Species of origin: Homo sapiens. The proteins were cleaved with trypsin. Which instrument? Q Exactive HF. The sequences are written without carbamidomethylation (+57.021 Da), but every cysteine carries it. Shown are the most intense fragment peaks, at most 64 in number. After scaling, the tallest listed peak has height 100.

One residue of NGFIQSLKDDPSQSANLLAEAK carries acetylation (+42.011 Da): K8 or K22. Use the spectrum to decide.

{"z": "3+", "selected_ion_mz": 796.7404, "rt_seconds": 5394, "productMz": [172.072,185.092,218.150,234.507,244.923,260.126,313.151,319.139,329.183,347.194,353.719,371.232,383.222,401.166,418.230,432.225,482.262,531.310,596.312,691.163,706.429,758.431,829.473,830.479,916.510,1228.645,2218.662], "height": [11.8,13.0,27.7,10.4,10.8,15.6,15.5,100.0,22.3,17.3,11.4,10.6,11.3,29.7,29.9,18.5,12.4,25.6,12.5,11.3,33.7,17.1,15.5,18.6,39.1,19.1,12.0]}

Compatible with y2 at 218.150, y4 at 418.230 and y9 at 916.510: K8. Not compatible: K22. NGFIQSLK(+42.01)DDPSQSANLLAEAK, modified at K8.

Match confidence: secure, 99%
Assignments: {"172.072": "b2", "185.092": "internal PS", "218.150": "y2", "313.151": "internal PSQ", "319.139": "b3", "329.183": "y3-H2O", "347.194": "y3", "401.166": "internal K(+42.01)DD", "418.230": "y4", "432.225": "b4", "531.310": "y5", "758.431": "y7", "829.473": "y8", "916.510": "y9", "1228.645": "y12"}